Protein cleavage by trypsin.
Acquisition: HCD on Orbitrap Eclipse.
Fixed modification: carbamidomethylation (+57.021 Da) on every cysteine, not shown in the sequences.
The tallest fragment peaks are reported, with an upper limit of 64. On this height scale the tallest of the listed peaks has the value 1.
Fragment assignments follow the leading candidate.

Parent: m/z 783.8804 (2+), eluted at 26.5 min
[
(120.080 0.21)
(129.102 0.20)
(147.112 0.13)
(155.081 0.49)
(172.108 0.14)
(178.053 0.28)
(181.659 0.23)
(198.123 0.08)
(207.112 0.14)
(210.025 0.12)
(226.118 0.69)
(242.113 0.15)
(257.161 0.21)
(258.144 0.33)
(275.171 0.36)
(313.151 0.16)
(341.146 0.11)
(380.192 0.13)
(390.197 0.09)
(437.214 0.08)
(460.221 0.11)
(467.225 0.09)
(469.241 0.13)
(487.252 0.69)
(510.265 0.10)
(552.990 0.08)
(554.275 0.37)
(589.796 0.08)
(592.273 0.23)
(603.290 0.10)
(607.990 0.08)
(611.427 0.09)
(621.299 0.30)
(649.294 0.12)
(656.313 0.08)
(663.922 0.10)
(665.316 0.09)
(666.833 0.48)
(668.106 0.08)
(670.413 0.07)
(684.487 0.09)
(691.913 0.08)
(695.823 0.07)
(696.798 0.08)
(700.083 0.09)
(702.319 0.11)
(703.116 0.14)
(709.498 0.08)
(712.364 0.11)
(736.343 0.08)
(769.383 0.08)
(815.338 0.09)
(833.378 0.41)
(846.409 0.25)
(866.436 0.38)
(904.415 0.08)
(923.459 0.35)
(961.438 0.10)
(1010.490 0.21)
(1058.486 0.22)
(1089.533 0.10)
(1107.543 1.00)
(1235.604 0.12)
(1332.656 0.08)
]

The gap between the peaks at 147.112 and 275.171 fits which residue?
Spacing 128.059 -> glutamine (Q), residue mass 128.059.

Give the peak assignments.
{"147.112": "y1", "275.171": "y2", "390.197": "y3", "487.252": "y4", "712.364": "y6", "769.383": "y7", "866.436": "y8", "923.459": "y9", "1010.490": "y10", "1107.543": "y11", "554.275": "y11 2+", "589.796": "y12 2+", "1235.604": "y13", "1332.656": "y14", "666.833": "y14 2+", "460.221": "b5", "129.102": "y1-H2O", "257.161": "y2-H2O", "258.144": "y2-NH3", "469.241": "y4-H2O", "1089.533": "y11-H2O", "207.112": "a2", "155.081": "internal-PG", "198.123": "internal-PQ-CO", "226.118": "internal-PQ", "242.113": "internal-SPG", "313.151": "internal-SPGA", "341.146": "internal-QPN[Deamidated]", "380.192": "internal-PGPQ", "467.225": "internal-PGAPSG", "592.273": "internal-PGPQPN[Deamidated]", "120.080": "Imm-F"}

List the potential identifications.
FSPGAPSGPGPQPN[Deamidated]QK
Certainty: high

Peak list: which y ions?
y1, y2, y3, y4, y6, y7, y8, y9, y10, y11, y12, y13 and y14.

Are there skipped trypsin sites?
No.

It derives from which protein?
Zyxin (Zyx, Q62523), residues 271 to 286.